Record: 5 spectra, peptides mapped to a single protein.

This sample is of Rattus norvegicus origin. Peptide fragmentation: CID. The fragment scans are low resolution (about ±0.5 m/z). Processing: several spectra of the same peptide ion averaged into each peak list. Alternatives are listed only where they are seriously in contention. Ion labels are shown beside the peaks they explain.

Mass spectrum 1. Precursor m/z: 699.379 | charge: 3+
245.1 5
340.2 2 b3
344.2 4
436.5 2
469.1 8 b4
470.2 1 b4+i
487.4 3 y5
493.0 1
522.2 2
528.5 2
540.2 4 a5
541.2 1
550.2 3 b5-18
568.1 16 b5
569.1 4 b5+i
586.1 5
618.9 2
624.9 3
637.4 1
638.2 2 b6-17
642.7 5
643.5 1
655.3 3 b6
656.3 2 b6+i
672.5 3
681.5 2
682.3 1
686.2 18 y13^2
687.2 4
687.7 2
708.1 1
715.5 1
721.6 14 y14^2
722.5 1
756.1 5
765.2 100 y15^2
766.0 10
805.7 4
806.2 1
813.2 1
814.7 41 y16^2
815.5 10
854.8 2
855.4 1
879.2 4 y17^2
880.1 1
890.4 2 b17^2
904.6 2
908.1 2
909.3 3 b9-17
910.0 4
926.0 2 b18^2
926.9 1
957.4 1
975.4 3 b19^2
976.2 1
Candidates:
  Q(pyro)LDEVSASIDALREVVAAVK (prob. 99%)

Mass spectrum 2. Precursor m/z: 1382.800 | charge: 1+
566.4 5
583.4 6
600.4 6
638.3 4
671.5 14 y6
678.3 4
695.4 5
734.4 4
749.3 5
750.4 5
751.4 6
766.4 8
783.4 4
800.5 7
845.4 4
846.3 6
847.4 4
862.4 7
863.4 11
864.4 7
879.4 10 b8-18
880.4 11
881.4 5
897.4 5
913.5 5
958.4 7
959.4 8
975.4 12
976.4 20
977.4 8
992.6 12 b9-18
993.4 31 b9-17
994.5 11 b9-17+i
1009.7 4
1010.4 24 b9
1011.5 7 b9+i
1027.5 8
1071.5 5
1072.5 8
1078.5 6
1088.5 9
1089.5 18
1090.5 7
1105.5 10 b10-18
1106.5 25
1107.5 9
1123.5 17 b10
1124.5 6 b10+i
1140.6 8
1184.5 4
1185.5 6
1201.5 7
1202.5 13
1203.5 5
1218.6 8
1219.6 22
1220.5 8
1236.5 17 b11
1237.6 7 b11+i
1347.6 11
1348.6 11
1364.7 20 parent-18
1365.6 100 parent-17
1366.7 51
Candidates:
  NQLNLEANILLK (prob. 99%)

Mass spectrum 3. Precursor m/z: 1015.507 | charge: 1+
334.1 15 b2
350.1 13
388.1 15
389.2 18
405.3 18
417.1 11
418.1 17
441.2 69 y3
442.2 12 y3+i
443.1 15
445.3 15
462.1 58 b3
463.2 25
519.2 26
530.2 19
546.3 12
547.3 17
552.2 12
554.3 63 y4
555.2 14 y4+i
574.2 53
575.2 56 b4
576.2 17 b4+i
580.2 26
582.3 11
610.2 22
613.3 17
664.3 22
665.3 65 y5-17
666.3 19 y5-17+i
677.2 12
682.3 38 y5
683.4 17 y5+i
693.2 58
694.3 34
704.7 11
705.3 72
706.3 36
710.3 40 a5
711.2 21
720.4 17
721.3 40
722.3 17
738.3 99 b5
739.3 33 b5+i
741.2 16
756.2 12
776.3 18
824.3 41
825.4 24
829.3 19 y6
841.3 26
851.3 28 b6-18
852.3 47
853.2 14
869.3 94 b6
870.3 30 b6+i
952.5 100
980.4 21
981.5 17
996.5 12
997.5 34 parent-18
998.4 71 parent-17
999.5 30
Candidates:
  WFQLYMK (prob. 99%)

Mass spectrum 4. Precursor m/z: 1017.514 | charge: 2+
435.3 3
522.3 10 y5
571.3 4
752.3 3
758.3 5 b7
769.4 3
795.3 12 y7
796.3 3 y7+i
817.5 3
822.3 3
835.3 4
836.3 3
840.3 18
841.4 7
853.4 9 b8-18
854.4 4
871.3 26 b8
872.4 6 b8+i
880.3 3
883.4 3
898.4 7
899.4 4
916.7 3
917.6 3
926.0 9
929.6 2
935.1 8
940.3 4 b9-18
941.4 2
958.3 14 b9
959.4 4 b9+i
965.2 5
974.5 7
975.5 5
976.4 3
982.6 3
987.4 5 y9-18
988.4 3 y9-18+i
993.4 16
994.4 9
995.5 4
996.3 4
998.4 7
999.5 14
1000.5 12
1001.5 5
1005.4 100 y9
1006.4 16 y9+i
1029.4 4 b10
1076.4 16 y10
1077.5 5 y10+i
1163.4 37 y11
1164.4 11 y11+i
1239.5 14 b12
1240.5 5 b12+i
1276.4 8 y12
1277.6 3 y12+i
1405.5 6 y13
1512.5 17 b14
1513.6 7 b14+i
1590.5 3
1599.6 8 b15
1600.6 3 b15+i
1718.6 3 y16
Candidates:
  TTIQGQEISAPIC(cam)ISPTAF (prob. 99%)

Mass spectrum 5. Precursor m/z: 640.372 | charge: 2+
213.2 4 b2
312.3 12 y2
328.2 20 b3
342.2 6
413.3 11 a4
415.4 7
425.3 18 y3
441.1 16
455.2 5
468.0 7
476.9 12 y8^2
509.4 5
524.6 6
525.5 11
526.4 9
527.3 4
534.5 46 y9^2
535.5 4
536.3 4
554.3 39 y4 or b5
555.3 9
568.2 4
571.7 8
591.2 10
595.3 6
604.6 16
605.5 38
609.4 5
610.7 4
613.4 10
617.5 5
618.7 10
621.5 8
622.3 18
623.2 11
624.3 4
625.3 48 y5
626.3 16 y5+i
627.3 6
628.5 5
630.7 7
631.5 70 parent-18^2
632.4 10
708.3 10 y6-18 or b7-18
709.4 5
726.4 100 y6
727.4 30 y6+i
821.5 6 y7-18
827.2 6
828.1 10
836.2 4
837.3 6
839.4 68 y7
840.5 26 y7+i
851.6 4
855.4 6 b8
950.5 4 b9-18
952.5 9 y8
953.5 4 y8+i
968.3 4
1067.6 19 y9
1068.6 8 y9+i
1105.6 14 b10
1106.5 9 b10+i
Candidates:
  VLDILTAELHR (prob. 99%)

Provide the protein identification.
2-Hydroxyacid oxidase 2 (Hao2, Q07523).

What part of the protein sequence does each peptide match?
TTIQGQEISAPICISPTAF (62-80), WFQLYMK (126-132), NQLNLEANILLK (171-182), QLDEVSASIDALREVVAAVK (252-271), VLDILTAELHR (320-330).

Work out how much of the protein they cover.
Coverage = 69/353 residues = 20%.